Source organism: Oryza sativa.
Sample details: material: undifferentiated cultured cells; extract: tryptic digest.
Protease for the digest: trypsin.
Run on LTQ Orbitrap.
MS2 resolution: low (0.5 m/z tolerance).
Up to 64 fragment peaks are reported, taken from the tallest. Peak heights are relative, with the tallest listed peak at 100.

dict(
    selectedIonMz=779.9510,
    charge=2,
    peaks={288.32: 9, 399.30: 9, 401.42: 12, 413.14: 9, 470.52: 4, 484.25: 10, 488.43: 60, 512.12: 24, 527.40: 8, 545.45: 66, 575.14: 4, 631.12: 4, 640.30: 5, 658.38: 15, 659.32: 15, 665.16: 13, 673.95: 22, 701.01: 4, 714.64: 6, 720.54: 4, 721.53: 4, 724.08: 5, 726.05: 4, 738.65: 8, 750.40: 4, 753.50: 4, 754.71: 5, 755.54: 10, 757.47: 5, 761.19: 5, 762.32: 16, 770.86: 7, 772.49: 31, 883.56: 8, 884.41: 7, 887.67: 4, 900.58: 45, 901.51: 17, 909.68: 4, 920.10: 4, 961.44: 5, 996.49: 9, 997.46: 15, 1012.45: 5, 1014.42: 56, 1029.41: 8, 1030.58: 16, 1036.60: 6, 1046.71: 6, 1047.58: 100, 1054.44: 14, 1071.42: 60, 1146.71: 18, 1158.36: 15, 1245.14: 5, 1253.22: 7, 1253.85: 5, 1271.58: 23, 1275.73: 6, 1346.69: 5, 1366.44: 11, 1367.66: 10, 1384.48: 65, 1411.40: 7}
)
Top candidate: VIAEVFQNLGSLLR
Posterior probability: 99%
Error: -0.3 ppm; Matched intensity: 77%; Backbone bonds with an ion: 12 of 13; Protein: Glycosylphosphatidylinositol anchor attachment 1-like (OsJ_03027, Q8LHE8); Position in protein: 340-353; Species: Oryza sativa
Peaks accounted for: 1047.58 [y9] | 545.45 [y5] | 1384.48 [b13] | 1071.42 [b10] | 488.43 [y4] | 1014.42 [b9] | 900.58 [y8] | 772.49 [y7] | 512.12 [b5] | 1271.58 [b12] | 673.95 [y12++] | 1146.71 [y10] | 1030.58 [y9-NH3] | 1158.36 [b11] | 658.38 [y6] | 997.46 [b9-NH3] | 1054.44 [b10-NH3] | 401.42 [y3] | 755.54 [y7-NH3] | 484.25 [a5] | 288.32 [y2] | 413.14 [b4] | 996.49 [b9-H2O] | 883.56 [b8-H2O or y8-NH3] | 1029.41 [y9-H2O] | 527.40 [y5-H2O] | 770.86 [precursor-H2O++] | 1275.73 [y11] | 1253.85 [b12-H2O] | 640.30 [y6-H2O] | 1346.69 [y12]